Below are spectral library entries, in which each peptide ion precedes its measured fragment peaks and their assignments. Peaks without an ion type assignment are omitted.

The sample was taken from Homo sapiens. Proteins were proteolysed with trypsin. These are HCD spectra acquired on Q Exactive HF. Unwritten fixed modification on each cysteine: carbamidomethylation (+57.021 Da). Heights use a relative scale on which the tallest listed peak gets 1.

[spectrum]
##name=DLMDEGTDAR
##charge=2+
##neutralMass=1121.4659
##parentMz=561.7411
102.056, 0.03 = immonium E / 104.053, 0.34 = immonium M / 112.087, 0.02 = immonium R-NH3 / 158.092, 0.03 = y1-NH3 / 175.119, 0.17 = y1
201.124, 1.00 = a2 / 217.137, 0.13 = int. LM-CO / 219.080, 0.04 = int. MD-CO / 229.118, 0.32 = b2 / 245.077, 0.05 = int. DE
245.132, 0.09 = int. LM / 246.156, 0.56 = y2 / 247.074, 0.08 = int. MD / 361.183, 0.04 = y3 / 519.253, 0.22 = y5
630.286, 0.06 = y6-H2O / 648.295, 0.27 = y6 / 745.310, 0.02 = y7-H2O / 763.323, 0.38 = y7 / 894.363, 0.23 = y8
How sure: 0.99

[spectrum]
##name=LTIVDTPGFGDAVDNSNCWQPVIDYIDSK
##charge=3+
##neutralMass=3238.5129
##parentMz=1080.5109
120.081, 0.16 = immonium F / 129.102, 0.12 = y1-H2O / 133.043, 0.07 = immonium C(cam) / 136.076, 0.10 = immonium Y / 147.113, 0.11 = y1
155.082, 0.10 = int. PG / 159.092, 0.41 = immonium W / 187.144, 0.11 = a2 / 197.129, 0.35 = b2-H2O / 202.082, 0.07 = int. NS
215.139, 0.21 = b2 / 217.082, 0.05 = int. DT / 234.145, 0.40 = y2 / 279.098, 0.06 = int. DY / 298.140, 0.06 = int. VDT-H2O
310.212, 0.50 = b3-H2O / 315.145, 0.06 = int. WQ / 316.150, 0.10 = int. VDT / 319.123, 0.09 = int. CW-CO / 328.186, 0.10 = int. IVD
328.223, 0.11 = b3 / 347.117, 0.08 = int. CW / 349.172, 0.37 = y3 / 392.181, 0.10 = int. IDY / 399.296, 0.07 = a4
413.204, 0.08 = int. VDTP / 425.239, 0.22 = int. PVID / 427.292, 0.08 = b4 / 429.236, 0.09 = int. TIVD / 462.257, 0.17 = y4
474.199, 0.15 = int. PGFGD / 475.175, 0.06 = int. CWQ / 542.319, 0.05 = b5 / 588.303, 0.17 = int. PVIDY / 607.309, 0.06 = y5-H2O
625.314, 0.24 = y5 / 643.366, 0.08 = b6 / 701.387, 0.06 = int. PVIDYI / 740.347, 0.38 = y6 / 853.431, 0.30 = y7
952.497, 0.06 = y8 / 1049.553, 1.00 = y9 / 1160.589, 0.16 = y10-NH3 / 1177.609, 0.07 = y10 / 1363.682, 0.06 = y11
How sure: 0.99

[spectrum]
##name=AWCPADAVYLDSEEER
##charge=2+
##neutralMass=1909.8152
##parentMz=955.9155
133.043, 1.00 = immonium C(cam) / 136.076, 0.16 = immonium Y / 141.102, 0.04 = int. PA-CO / 159.092, 0.06 = immonium W / 169.097, 0.06 = int. PA
175.119, 0.21 = y1 / 230.129, 0.28 = a2 / 258.090, 0.04 = int. CP / 258.124, 0.87 = b2 / 284.123, 0.21 = int. PAD
304.162, 0.13 = y2 / 329.127, 0.17 = int. CPA / 355.161, 0.28 = int. PADA / 418.154, 0.27 = b3 / 433.203, 0.12 = y3
444.155, 0.14 = int. CPAD / 454.229, 0.07 = int. PADAV / 562.246, 0.03 = y4 / 649.280, 0.47 = y5 / 764.306, 0.20 = y6
818.352, 0.10 = y14-H2O++ / 877.388, 0.28 = y7 / 1040.453, 0.56 = y8 / 1139.519, 0.20 = y9 / 1210.558, 0.24 = y10
1325.573, 0.12 = y11 / 1326.576, 0.13 = y11 isotope / 1396.621, 0.07 = y12 / 1493.676, 0.76 = y13 / 1653.699, 0.04 = y14
How sure: 0.99